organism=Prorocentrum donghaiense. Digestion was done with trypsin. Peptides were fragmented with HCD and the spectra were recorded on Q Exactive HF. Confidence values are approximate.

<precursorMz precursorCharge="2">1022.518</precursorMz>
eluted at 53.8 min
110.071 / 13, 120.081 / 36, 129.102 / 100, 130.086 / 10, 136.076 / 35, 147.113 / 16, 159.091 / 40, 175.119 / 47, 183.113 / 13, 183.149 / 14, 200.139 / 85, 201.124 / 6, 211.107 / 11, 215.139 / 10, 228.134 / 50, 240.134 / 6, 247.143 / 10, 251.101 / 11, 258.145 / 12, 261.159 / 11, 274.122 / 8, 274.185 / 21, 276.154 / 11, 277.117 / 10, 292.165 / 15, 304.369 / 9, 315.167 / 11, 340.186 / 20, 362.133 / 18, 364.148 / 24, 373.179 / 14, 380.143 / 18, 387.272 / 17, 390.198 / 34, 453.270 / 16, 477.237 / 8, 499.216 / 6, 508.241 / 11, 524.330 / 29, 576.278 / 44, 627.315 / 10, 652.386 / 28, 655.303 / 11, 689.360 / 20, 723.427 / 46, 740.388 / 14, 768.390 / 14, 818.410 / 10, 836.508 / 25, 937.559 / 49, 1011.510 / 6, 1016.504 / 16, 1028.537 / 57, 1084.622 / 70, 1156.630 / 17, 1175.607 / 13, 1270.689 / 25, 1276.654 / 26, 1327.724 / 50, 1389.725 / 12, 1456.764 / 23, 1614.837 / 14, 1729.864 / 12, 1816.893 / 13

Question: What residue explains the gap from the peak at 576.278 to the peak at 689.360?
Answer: A difference of 113.082 is observed; it matches leucine or isoleucine (L/I), residue mass 113.084.

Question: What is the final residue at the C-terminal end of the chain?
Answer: Lysine, K.

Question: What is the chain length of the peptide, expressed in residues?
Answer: Length: 16 residues.

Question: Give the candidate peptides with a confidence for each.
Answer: KYSEFITFPIELWNEK, 90%

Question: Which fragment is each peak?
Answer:
129.102,y1-H2O+
1028.537,y8+
576.278,y4+
159.091,W immonium
120.081,F immonium
136.076,Y immonium
390.198,y3+
1276.654,y10+
364.148,SEF internal
689.360,y5+
340.186,PIE internal
362.133,YSE-H2O internal
380.143,YSE internal
147.113,y1+
1016.504,b8+
453.270,PIEL internal
292.165,b2+
768.390,b6+
1175.607,y9+
258.145,y2-H2O+
1389.725,y11+
276.154,y2+
508.241,b4+
655.303,b5+
130.086,y1-NH3+
818.410,y6+
627.315,a5+
477.237,SEFI internal
1011.510,y8-NH3+

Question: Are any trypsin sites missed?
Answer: 1 left uncut: after K1.

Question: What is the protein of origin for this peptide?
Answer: Histidine kinase/HSP90-like ATPase domain-containing protein (PCOR1329_LOCUS72176, A0ABN9X1L7, Prorocentrum cordatum), residues 750 to 765 (other genes whose proteins hold it: 1).

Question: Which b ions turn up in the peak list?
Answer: b2, b4, b5, b6 and b8.